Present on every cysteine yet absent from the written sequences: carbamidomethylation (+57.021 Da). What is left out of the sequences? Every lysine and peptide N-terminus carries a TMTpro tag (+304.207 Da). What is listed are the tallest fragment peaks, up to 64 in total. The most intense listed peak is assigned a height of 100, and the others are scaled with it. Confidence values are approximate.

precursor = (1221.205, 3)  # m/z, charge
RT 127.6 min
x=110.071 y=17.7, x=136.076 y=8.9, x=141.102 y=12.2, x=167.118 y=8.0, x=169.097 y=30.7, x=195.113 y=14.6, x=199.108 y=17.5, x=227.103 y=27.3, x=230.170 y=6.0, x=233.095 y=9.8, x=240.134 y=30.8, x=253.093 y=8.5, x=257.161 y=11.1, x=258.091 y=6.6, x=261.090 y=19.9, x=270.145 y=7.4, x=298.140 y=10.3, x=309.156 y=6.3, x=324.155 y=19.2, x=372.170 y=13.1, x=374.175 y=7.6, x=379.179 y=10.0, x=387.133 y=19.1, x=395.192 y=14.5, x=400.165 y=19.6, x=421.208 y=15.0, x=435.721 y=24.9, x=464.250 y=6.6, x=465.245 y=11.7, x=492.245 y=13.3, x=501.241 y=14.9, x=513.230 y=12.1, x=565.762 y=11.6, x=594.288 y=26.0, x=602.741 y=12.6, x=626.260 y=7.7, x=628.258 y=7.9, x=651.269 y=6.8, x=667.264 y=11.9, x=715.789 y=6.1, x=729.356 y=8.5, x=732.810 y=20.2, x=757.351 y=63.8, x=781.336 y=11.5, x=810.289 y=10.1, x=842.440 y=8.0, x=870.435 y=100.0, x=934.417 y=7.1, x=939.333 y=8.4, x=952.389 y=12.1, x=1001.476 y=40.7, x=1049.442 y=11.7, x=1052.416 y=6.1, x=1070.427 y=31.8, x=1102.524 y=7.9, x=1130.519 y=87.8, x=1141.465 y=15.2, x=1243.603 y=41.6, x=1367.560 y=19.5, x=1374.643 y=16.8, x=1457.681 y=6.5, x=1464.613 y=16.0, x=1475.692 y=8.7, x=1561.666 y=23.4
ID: CEYLMELMTPAACPEPPPEAPTEDDHDEL - 99%
PTMs: only the fixed ones | Molecular formula: C150[13C]7H238N34[15N]2O56S4 | Monoisotopic mass: 3660.5941 Da | Share of listed intensity explained: 83% | Bonds covered: 16 of 28 | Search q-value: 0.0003 | Protein's organism: Homo sapiens
Ions assigned:
  870.44 b4
  1130.52 b6
  757.35 b3
  1243.60 b7
  1001.48 b5
  1070.43 y9
  240.13 int PAA
  169.10 int PA
  227.10 int PE
  594.29 b2
  1561.67 y14
  732.81 y13^2+
  261.09 int ME
  400.17 int PAAC
  1367.56 y12
  324.16 int PEP
  387.13 int CPE
  110.07 imm. H
  199.11 int TP
  1374.64 b8
  1464.61 y13
  1141.47 y10
  421.21 int PEPP
  195.11 int PP
  395.19 int PPEA
  492.25 int PPPEA
  141.10 int PA-CO
  513.23 y4
  465.25 b1
  781.34 y14^2+
  298.14 int PEA
  233.10 int MT
  136.08 imm. Y
  1475.69 b9
  729.36 a3
  253.09 int DH
  167.12 int PP-CO
  842.44 a4
  1102.52 a6
  628.26 y5
  626.26 int PAACPE
  374.18 int LME
  270.15 int TPA
  258.09 int CP
  1457.68 b9-H2O
  1052.42 y9-H2O

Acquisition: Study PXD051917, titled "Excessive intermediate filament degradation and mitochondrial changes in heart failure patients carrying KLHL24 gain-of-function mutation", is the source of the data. Sample source (organism): Homo sapiens. enzyme=trypsin. MS instrument: Orbitrap Exploris 480 | fragmentation: HCD.